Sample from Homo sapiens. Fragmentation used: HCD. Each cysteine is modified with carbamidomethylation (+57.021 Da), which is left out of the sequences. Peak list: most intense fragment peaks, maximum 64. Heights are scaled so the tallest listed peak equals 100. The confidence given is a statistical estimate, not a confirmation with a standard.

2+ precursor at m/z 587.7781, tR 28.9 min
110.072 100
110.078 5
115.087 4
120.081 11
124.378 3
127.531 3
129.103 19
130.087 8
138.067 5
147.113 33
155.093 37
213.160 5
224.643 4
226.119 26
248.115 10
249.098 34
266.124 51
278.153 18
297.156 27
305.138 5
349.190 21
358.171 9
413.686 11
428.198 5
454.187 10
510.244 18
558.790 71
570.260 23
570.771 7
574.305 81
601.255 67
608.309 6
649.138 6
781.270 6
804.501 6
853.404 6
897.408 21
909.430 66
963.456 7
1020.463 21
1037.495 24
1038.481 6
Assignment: HQGMFPQAMK
Probability: 99%
Mods: none
Chemical formula: C51H79N15O13S2
Calculated monoisotopic mass: 1173.5423 Da
Precursor mass error: -0.6 ppm
Explained intensity: 74%
Cleavages seen: 7 of 9
From protein: Histone-lysine N-methyltransferase SMYD3 (SMYD3, Q9H7B4)
Measured neutral mass: 1173.542 Da
Marked peaks: 110.07 H immonium, 574.31 y5, 601.26 b5, 909.43 y8, 266.12 b2, 249.10 b2-NH3, 147.11 y1, 297.16 internal-PQA, 226.12 internal-PQ, 1037.50 y9, 1020.46 y9-NH3, 897.41 b8, 349.19 y3, 129.10 y1-H2O, 278.15 y2, 413.69 b7²⁺, 120.08 F immonium, 248.12 b2-H2O, 454.19 b4, 130.09 y1-NH3, 305.14 b3-H2O, 428.20 internal-PQAM